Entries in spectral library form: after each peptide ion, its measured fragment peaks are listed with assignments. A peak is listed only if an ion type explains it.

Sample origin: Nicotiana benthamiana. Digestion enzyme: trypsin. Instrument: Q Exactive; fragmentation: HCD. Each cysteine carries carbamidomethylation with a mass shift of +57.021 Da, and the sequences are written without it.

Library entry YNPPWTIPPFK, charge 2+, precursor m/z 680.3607
159.091 6% imm. W
187.144 3% int(TI-CO)
195.112 2% int(PP)
197.128 2% int(TI-H2O)
211.144 2% int(IP)
215.139 4% int(TI)
250.117 4% a2
256.144 3% int(PW-CO)
261.086 9% b2-NH3
278.113 22% b2
284.138 5% int(PW)
294.180 3% y2
381.193 3% int(PPW)
391.234 7% y3
436.239 3% y7-NH3^2
470.275 4% y4-H2O
482.239 6% int(PPWT)
484.274 2% y8-H2O^2
488.286 68% y4
493.279 27% y8^2
541.804 100% y9^2
595.323 26% int(PPWTI)
601.367 5% y5
671.347 3% prec-H2O^2
702.419 11% y6
888.495 10% y7
985.549 24% y8
1082.601 26% y9
How sure: 0.99